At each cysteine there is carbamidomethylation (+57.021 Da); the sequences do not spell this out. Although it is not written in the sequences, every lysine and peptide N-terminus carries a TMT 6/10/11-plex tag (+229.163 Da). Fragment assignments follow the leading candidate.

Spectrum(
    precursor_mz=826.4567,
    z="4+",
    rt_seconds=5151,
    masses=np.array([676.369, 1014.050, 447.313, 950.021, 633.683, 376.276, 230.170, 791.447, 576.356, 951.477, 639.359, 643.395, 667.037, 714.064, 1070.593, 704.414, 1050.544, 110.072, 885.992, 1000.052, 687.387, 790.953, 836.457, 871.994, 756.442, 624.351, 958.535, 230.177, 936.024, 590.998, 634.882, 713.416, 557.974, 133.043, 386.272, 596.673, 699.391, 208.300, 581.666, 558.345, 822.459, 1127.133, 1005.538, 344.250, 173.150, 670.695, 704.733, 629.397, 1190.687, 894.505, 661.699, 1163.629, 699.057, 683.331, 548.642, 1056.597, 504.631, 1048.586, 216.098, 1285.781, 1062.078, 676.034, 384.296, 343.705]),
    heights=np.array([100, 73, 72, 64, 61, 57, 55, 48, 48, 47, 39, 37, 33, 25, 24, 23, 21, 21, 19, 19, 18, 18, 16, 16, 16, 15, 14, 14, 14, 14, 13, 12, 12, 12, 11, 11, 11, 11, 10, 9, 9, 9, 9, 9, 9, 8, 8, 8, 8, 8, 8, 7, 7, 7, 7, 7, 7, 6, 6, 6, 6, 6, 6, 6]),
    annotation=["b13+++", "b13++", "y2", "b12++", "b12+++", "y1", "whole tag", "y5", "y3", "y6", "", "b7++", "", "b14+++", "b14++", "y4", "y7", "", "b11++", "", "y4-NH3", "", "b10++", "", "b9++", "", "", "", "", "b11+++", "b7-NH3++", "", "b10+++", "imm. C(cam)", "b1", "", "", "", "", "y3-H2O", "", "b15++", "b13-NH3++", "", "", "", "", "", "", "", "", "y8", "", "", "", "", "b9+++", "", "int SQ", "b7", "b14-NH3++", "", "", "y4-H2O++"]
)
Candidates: {"RPACTLKPECVQQLLVCSQEAK": "near certain"}
Modified residues: only the fixed ones
Elemental formula: C133[13C]12H247N36[15N]3O41S3
Cleavages seen: 15 of 21
Source protein: Cytidine deaminase (CDA, P32320)
Organism: Homo sapiens
Order not shown by the fragments: P2-K7, P8-E9

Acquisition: Material from Homo sapiens was analysed. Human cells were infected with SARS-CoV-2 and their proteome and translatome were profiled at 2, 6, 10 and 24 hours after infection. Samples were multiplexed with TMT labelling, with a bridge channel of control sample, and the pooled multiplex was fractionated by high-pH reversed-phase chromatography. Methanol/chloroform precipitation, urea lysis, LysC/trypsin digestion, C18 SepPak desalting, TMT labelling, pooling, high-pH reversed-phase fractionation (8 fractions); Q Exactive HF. The sample: run type: fraction series; material: cells; fraction: 7. Digestion of the proteins employed trypsin. The peptide ions were fragmented by HCD; the mass spectrometer was Q Exactive HF.